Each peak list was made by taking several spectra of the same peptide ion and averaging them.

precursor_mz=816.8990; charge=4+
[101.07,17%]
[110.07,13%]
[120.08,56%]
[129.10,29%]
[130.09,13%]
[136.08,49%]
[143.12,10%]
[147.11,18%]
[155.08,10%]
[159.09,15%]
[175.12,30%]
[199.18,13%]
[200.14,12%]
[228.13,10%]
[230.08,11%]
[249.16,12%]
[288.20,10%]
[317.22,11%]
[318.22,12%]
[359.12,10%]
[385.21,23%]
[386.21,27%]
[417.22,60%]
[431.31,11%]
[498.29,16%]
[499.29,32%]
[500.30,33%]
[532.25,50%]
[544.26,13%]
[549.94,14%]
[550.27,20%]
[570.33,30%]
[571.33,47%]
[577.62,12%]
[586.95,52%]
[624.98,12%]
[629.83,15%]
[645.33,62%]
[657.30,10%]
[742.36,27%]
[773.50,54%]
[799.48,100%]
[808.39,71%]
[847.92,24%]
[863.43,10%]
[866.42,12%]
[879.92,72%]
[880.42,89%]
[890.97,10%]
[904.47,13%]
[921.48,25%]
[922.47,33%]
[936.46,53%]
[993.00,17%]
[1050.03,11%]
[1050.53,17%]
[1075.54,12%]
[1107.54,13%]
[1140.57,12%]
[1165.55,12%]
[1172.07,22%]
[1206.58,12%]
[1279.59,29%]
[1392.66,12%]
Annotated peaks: imm. Q (101.07) | imm. H (110.07) | imm. F (120.08) | imm. Y (136.08) | y1 (175.12) | y4 (417.22) | y5 (532.25) | b13+++ (544.26) | b14+++ (586.95) | y6 (645.33) | b10++ (657.30) | b12++ (742.36) | y7 (808.39) | b14++ (879.92) | b14++ M+1 (880.42) | y8 (921.48) | b15++ (936.46) | b16++ (993.00) | y10 (1165.55)
Best hit: RFPLHEM(ox)RDDVAFQIIN(deam)DELYLDGNAR
Certainty: 99%
Other contenders: none in contention
Chemical formula: C143H218N40O46S
Calculated mass: 3263.5670 Da
Matched intensity: 47%
Residues whose order the peaks leave open: R1-D10, V11-A12, D18-E19, G24-A26

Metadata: The sample material stems from Escherichia coli. The technique used to fragment the peptides was HCD.